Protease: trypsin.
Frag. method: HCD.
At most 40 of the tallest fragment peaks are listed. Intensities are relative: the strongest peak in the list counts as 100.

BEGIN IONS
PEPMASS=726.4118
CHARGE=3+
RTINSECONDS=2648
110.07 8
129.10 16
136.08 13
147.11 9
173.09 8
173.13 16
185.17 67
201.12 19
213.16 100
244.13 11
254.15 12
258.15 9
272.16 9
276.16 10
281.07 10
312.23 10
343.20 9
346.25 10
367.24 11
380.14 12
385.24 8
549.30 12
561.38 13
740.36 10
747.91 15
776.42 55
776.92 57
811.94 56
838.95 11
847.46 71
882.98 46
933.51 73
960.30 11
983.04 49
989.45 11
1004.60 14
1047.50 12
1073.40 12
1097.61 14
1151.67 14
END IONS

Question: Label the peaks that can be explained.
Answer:
147.11,y1
346.25,y3
561.38,y5
1004.60,y9
1151.67,y10
747.91,y14++
776.42,y15++
811.94,y16++
847.46,y17++
882.98,y18++
933.51,y19++
983.04,y20++
213.16,b2
312.23,b3
129.10,y1-H2O
201.12,y2-NH3
838.95,y17-NH3++
185.17,a2
173.09,int(TA)
244.13,int(TAA)
254.15,int(VTA-H2O)
272.16,int(VTA)
343.20,int(VTAA)
385.24,int(LVTA)
776.92,y15++ iso1

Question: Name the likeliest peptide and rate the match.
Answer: VLVTAAAGGTGQFAMQLSKKAK
P(correct): 99%

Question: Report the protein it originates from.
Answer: Prostaglandin reductase 3 (PTGR3, Q8N4Q0), residues 176 to 197.

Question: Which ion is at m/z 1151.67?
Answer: Ion: y10. m/z: 1151.67. Corresponds to the last 10 residues (FAMQLSKKAK), charge 1+.